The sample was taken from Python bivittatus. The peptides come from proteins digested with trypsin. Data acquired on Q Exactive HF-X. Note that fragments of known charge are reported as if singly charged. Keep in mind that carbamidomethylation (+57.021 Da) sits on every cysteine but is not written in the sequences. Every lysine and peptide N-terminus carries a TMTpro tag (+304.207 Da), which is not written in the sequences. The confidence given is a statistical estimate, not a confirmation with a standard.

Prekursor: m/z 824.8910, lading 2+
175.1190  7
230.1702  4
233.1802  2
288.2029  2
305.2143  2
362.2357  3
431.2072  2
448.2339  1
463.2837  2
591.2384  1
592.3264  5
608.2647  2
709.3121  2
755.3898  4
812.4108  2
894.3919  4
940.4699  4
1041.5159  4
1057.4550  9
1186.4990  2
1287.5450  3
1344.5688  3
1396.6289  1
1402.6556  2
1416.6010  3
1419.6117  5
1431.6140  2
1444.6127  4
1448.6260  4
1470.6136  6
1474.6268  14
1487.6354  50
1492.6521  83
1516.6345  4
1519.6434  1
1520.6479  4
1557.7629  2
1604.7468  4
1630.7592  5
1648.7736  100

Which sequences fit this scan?
GTEYGQTCCLR, probability 99%

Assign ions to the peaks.
1648.77 -> precursor+, 1057.46 -> y8+, 175.12 -> y1+, 592.33 -> b3+, 894.39 -> y7+, 940.47 -> b6+, 1041.52 -> b7+, 755.39 -> b4+, 1287.55 -> y10+, 362.24 -> b1+, 1186.50 -> y9+, 812.41 -> b5+, 305.21 -> whole tag, 608.26 -> y4+, 463.28 -> b2+, 709.31 -> y5+, 431.21 -> y3-NH3+, 288.20 -> y2+, 591.24 -> y4-NH3+, 448.23 -> y3+

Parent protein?
Bifunctional glutamate/proline--tRNA ligase (EPRS, A0A9F5IZ24), residues 250 to 260.

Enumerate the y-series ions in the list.
y1, y2, y3, y4, y5, y7, y8, y9 and y10.

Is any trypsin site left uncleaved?
Missed sites: 0.

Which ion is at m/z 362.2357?
m/z: 362.2357 | Ion: b1+ | Description: the first residue (G), charge 1+